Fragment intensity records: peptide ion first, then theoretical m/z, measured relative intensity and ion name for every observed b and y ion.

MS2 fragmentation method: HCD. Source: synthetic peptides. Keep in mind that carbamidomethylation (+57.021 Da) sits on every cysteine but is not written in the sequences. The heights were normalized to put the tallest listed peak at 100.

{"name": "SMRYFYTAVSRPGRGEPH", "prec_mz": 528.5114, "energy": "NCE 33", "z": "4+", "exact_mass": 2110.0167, "peak_list": [[156.077, 100, "y1"], [253.130, 21, "y2"], [343.160, 2, "b5++"], [375.181, 5, "b3"], [375.188, 5, "y7++"], [421.890, 5, "y12+++"], [476.244, 3, "y13+++"], [496.755, 2, "y9++"], [538.244, 5, "b4"], [546.289, 9, "y10++"], [558.284, 3, "b14+++"], [581.807, 19, "y11++"], [620.305, 18, "b16+++"], [631.655, 3, "y16+++"], [632.331, 33, "y12++"], [652.656, 9, "b17+++"], [685.313, 17, "b5"], [713.863, 6, "y13++"], [749.369, 4, "y7"], [787.397, 3, "y14++"], [848.376, 6, "b6"]]}

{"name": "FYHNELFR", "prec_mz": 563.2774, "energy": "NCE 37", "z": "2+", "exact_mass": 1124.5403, "peak_list": [[175.119, 24, "y1"], [311.139, 1, "b2"], [322.187, 8, "y2"], [408.212, 65, "y6++"], [435.271, 17, "y3"], [448.198, 10, "b3"], [476.222, 1, "b7++"], [489.743, 5, "y7++"], [562.241, 1, "b4"], [564.314, 25, "y4"], [678.357, 100, "y5"], [691.283, 2, "b5"], [804.367, 1, "b6"], [815.416, 47, "y6"], [978.479, 6, "y7"]]}

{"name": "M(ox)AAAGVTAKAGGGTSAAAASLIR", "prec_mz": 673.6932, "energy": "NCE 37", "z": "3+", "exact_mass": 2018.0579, "peak_list": [[175.119, 18, "y1"], [219.080, 100, "b2"], [288.203, 4, "y2"], [290.117, 59, "b3"], [361.154, 8, "b4"], [401.287, 3, "y3"], [418.175, 3, "b5"], [488.319, 13, "y4"], [517.244, 4, "b6"], [559.356, 19, "y5"], [618.292, 2, "b7"], [630.393, 29, "y6"], [665.875, 22, "y15++"], [689.329, 3, "b8"], [695.343, 2, "b17++"], [701.430, 41, "y7"], [751.918, 14, "y17++"], [772.468, 22, "y8"], [801.452, 3, "y18++"], [829.963, 11, "y19++"], [859.500, 25, "y9"], [865.481, 10, "y20++"], [888.461, 2, "b10"], [901.000, 11, "y21++"], [936.518, 4, "y22++"], [960.547, 10, "y10"], [1017.569, 15, "y11"], [1074.590, 19, "y12"], [1131.612, 81, "y13"], [1202.649, 93, "y14"], [1330.744, 19, "y15"], [1401.781, 9, "y16"], [1502.828, 5, "y17"]]}

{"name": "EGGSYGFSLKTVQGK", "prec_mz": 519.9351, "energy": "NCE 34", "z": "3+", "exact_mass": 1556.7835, "peak_list": [[147.113, 11, "y1"], [204.134, 25, "y2"], [330.706, 3, "y6++"], [332.193, 11, "y3"], [430.764, 27, "y8++"], [431.261, 18, "y4"], [504.298, 18, "y9++"], [532.309, 35, "y5"], [532.809, 100, "y10++"], [614.340, 50, "y11++"], [657.856, 8, "y12++"], [660.404, 31, "y6"], [686.367, 6, "y13++"], [714.878, 3, "y14++"], [773.488, 17, "y7"], [860.520, 28, "y8"], [1007.588, 4, "y9"], [1064.610, 10, "y10"]]}